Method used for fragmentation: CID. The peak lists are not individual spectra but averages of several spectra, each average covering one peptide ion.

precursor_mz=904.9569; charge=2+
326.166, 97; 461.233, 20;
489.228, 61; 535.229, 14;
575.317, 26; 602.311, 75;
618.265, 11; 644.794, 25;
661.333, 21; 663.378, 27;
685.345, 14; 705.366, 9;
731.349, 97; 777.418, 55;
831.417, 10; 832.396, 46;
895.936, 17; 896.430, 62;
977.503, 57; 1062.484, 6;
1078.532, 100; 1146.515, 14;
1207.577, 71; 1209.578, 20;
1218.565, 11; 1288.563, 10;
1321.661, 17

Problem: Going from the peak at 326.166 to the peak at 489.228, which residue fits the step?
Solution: That is a gap of 163.062, so it matches tyrosine (Y) (residue mass 163.063).

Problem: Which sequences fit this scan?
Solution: PVEYLETAENAANFIK
Estimated confidence: 99%

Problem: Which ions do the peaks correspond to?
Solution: 663.378 y6, 777.418 y7, 977.503 y9, 1078.532 y10, 1207.577 y11, 326.166 b3, 489.228 b4, 602.311 b5, 731.349 b6, 832.396 b7, 1146.515 b10, 575.317 y5-NH3, 461.233 a4, 895.936 parent-H2O 2+, 896.430 parent-NH3 2+, 535.229 EYLE internal

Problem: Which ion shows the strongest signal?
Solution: The peak at m/z 1078.532 comes from y10, that is, the last 10 residues (TAENAANFIK), charge 1+.